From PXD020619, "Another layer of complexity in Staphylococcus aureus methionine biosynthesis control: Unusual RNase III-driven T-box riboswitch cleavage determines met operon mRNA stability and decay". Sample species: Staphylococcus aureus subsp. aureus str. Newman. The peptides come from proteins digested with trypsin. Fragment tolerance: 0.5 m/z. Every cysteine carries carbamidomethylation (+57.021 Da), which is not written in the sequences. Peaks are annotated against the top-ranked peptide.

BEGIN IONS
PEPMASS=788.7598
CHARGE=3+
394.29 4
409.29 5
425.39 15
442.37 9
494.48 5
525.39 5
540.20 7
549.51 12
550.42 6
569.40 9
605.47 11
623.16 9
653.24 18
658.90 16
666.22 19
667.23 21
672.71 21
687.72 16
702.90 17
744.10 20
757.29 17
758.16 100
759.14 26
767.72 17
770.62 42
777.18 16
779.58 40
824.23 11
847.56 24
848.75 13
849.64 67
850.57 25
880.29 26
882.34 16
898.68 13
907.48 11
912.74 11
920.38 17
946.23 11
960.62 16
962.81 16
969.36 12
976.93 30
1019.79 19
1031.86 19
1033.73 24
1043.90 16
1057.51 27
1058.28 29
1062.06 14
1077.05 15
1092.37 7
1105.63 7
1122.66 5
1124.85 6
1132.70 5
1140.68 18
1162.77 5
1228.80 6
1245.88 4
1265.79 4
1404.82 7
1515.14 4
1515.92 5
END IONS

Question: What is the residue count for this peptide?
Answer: The peptide is 22 residues long.

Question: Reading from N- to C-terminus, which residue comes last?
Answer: Lysine, K.

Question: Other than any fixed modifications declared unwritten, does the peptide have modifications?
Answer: Affirmative: a heavy SILAC label on K11 and a heavy SILAC label on K22.

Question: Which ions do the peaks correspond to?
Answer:
976.93  y18^2
880.29  b17^2
847.56  y7
1033.73  y19^2
667.23  b13^2
702.90  b14^2
920.38  y17^2
960.62  y8
777.18  y14^2
1077.05  y20^2
1062.06  b20^2
848.75  y7+i
824.23  b16^2
605.47  y5
442.37  y4
623.16  y11^2
1404.82  b14
1105.63  b21^2
1228.80  y11-NH3
525.39  b5
394.29  b4-H2O
1245.88  y11

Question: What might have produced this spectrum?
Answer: NPSILASENGK[Label:13C(6)15N(2)]DVAIEIYSLSK[Label:13C(6)15N(2)], 99%

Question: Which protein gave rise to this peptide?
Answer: Aminotransferase (NWMN_2460, A0A0H3KF73), residues 212 to 233.